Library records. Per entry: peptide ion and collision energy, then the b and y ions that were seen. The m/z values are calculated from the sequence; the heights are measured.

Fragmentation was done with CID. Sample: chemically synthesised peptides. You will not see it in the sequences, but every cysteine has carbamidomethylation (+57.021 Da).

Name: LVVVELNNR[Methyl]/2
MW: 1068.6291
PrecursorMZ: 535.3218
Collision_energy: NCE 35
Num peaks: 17
189.135 2 y1
213.160 47 b2
303.178 9 y2
312.228 39 b3
379.711 2 y6++
411.297 26 b4
417.220 41 y3
429.246 60 y7++
478.780 3 y8++
530.305 36 y4
540.339 2 b5
653.423 24 b6
659.347 79 y5
758.416 79 y6
767.466 6 b7
857.484 100 y7
881.509 2 b8

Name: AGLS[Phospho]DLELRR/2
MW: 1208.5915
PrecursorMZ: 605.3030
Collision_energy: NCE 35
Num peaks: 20
175.119 9 y1
242.150 7 b3
331.220 34 y2
343.719 100 y5++
401.233 61 y6++
409.148 9 b4
444.304 59 y3
484.732 30 y7++
518.247 10 b9++
524.175 42 b5
541.274 90 y8++
569.784 59 y9++
573.347 58 y4
686.431 76 y5
766.302 7 b7
801.458 25 y6
879.386 7 b8
968.456 4 y7
1035.487 24 b9
1081.540 2 y8

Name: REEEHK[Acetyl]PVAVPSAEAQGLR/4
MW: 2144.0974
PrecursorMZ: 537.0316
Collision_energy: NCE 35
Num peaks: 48
175.119 3 y1
227.770 1 b5+++
237.145 2 y4++
272.622 7 b4++
284.472 1 b6+++
286.151 1 b2
288.203 4 y2
337.185 3 y6++
341.151 1 b5++
345.224 30 y3
349.845 1 b8+++
372.704 6 y7++
373.524 5 b9+++
406.547 4 b10+++
415.194 3 b3
416.220 1 y8++
426.204 9 b6++
438.898 5 b11+++
464.746 47 y9++
467.909 3 b12+++
473.283 39 y4
474.730 9 b7++
488.944 2 y14+++
491.588 5 b13+++
514.280 4 y10++
524.265 12 b8++
544.236 26 b4
558.281 48 b15+++
559.783 19 b9++
600.967 12 b16+++
609.317 100 b10++
619.974 14 b17+++
620.659 3 y17+++
647.859 3 y13++
657.844 17 b11++
663.673 2 y18+++
673.363 17 y6
681.295 6 b5
701.360 14 b12++
732.912 2 y14++
736.878 29 b13++
744.400 4 y7
801.400 27 b14++
831.432 3 y8
836.918 2 b15++
851.401 1 b6
928.485 4 y9
929.458 4 b17++

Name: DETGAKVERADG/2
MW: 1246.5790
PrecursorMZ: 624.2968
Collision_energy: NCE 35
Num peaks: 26
191.066 1 y2
245.077 3 b2
262.103 1 y3
346.124 2 b3
387.709 3 y7++
403.146 1 b4
415.698 2 b8++
418.204 5 y4
423.227 1 y8++
451.738 12 y9++
474.183 5 b5
493.749 7 b9++
502.262 65 y10++
529.267 23 b10++
547.247 19 y5
566.783 42 y11++
586.781 100 b11++
602.278 8 b6
646.315 35 y6
701.346 6 b7
774.410 21 y7
830.389 8 b8
845.448 5 y8
902.469 12 y9
986.490 4 b9
1003.517 5 y10

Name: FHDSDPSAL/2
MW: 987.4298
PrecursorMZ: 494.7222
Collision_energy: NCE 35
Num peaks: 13
203.139 14 y2
290.171 5 y3
350.140 28 b6++
387.224 2 y4
393.656 16 b7++
400.162 3 b3
421.188 2 y8++
429.175 100 b8++
589.283 1 y6
602.221 2 b5
699.273 22 b6
786.305 24 b7
857.342 84 b8

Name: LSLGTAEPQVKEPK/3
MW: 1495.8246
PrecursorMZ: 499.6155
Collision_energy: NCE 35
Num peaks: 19
201.123 26 b2
244.166 13 y2
251.155 1 y4++
314.207 3 b3
371.229 6 b4
413.245 17 y7++
472.277 5 b5
477.766 6 y8++
513.285 23 y9++
543.314 2 b6
562.819 2 b11++
563.809 19 y10++
592.320 71 y11++
627.340 12 b12++
648.862 100 y12++
672.356 2 b7
675.867 2 b13++
692.378 53 y13++
825.483 1 y7

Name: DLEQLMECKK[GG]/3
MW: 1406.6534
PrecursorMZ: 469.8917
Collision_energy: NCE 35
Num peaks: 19
229.118 26 b2
261.156 5 y1
275.144 4 y3++
339.666 20 y4++
358.161 8 b3
389.251 3 y2
405.186 31 y5++
461.728 18 y6++
486.219 4 b4
525.757 22 y7++
549.281 10 y3
574.260 2 b9++
590.278 100 y8++
599.304 14 b5
646.820 3 y9++
678.324 14 y4
730.344 6 b6
809.364 4 y5
922.448 1 y6

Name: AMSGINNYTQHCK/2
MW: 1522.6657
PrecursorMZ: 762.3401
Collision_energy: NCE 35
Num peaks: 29
290.117 4 b3
307.143 16 y2
347.138 4 b4
418.690 1 y6++
444.202 25 y3
460.222 7 b5
475.711 1 y7++
532.733 17 y8++
572.261 9 y4
574.265 5 b6
589.275 13 y9++
609.272 8 b11++
617.785 26 y10++
661.301 100 y11++
673.309 54 y5
688.308 8 b7
689.287 2 b12++
726.822 27 y12++
836.372 23 y6
851.372 5 b8
950.415 27 y7
952.419 6 b9
1064.458 81 y8
1080.478 6 b10
1177.542 9 y9
1217.537 30 b11
1234.563 10 y10
1321.595 21 y11
1377.567 6 b12

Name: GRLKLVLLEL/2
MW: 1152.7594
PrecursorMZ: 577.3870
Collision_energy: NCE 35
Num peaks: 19
214.130 3 b2
261.145 9 y2
327.214 6 b3
334.234 2 b6++
374.229 11 y3
390.776 20 b7++
447.318 38 b8++
455.309 55 b4
487.313 8 y4
511.840 100 b9++
548.876 5 y9++
568.393 58 b5
586.381 2 y5
667.461 50 b6
699.465 2 y6
780.545 58 b7
893.629 64 b8
940.644 2 y8
1022.672 4 b9

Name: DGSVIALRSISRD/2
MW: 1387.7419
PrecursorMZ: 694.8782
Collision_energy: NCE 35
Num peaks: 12
260.088 1 b3
359.156 1 b4
490.262 1 y4
515.804 1 y9++
577.294 5 y5
608.854 2 y11++
628.359 28 b12++
637.365 100 y12++
812.462 3 b8
899.495 2 b9
1012.579 2 b10
1099.611 1 b11

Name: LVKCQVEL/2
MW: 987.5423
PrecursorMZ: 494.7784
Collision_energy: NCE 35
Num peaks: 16
213.160 25 b2
261.145 11 y2
315.176 3 b5++
341.255 3 b3
360.213 5 y3
364.710 5 b6++
388.702 4 y6++
429.231 91 b7++
438.236 80 y7++
501.285 2 b4
629.344 11 b5
648.302 12 y5
728.412 51 b6
776.397 100 y6
857.455 18 b7
875.466 5 y7